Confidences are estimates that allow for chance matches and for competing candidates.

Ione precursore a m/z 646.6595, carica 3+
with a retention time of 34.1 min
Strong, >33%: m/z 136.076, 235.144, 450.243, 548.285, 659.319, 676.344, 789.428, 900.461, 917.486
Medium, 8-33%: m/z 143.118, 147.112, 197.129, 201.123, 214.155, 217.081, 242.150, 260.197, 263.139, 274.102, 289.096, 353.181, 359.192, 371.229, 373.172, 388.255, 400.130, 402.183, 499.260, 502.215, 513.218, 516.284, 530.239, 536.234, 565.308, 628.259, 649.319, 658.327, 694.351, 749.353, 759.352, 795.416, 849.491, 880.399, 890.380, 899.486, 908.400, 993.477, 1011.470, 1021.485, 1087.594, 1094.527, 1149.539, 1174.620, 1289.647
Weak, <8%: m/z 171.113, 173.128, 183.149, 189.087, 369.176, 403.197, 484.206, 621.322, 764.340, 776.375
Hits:
  YVSEGIDSGIQIQC(+57.02)QIK (firm, 99%)
Modifications: carbamidomethylation on C14; Cleavages seen: 13 of 16; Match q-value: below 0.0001; Protein: Cystatin domain-containing protein (NEZAVI_LOCUS14760, A0A9P0HSA7); Position in protein: 76-92; Measured neutral mass: 1936.957 Da; Residues the ladder does not order: Y1-V2, S3-G5
Assigned peaks:
147.112 y1
260.197 y2
388.255 y3
548.285 y4
676.344 y5
789.428 y6
917.486 y7
1087.594 y9
1174.620 y10
1289.647 y11
263.139 b2
536.234 b5
649.319 b6
764.340 b7
908.400 b9
1021.485 b10
1149.539 b11
371.229 y3-NH3
659.319 y5-NH3
900.461 y7-NH3
890.380 b9-H2O
235.144 a2
621.322 a6
880.399 a9
143.118 int GI-CO
171.113 int GI
189.087 int SE-CO
214.155 int IQ-CO
217.081 int SE
242.150 int IQ
274.102 int SEG
289.096 int QC(+57.02)
373.172 int VSEG
402.183 int IQC(+57.02)
530.239 int QIQC(+57.02)
136.076 imm Y

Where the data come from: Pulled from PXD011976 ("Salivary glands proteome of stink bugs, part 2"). The origin of the sample is Nezara viridula. Digest: trypsin. Acquired on Q Exactive Plus.